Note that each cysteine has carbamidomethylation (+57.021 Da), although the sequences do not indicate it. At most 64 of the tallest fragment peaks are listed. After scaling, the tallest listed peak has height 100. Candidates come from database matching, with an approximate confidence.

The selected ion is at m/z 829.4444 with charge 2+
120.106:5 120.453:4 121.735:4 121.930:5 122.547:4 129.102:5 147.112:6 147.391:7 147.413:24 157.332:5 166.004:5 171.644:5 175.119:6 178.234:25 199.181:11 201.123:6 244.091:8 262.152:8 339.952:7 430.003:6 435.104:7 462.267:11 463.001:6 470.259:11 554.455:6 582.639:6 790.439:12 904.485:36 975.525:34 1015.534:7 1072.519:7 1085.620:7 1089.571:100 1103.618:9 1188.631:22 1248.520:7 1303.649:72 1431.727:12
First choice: LLQDVNANSQITVSR
Probability correct: 0.99
Modifications: none
Molecular formula: C69H120N22O25
Matched intensity: 67%
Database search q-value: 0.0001
Protein: DNA replication licensing factor MCM4 (LOC113503128, A0A7E5WIZ7)
Observed mass: 1656.874 Da
Fragment assignments: y(1) = 175.119; y(2) = 262.152; y(4) = 462.267; y(7) = 790.439; y(8) = 904.485; y(9) = 975.525; y(10) = 1089.571; y(11) = 1188.631; y(12) = 1303.649; y(13) = 1431.727; b(4) = 470.259; y(10)-17 = 1072.519; a(2) = 199.181; int TV = 201.123; int QD = 244.091

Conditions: Species listed for the study: Spodoptera frugiperda and Trichoplusia ni. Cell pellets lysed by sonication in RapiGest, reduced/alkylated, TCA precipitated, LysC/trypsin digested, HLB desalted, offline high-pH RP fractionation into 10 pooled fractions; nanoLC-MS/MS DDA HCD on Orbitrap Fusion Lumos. Sample conditions: strain: High Five; material: cells; extract: tryptic peptides, high pH reversed-phase prefractionated; method: MaxQuant Andromeda peak list, HCD FTMS. Digested with trypsin. These are deconvoluted peaks, so an ion of higher charge, the precursor included, can appear at its 1+ m/z.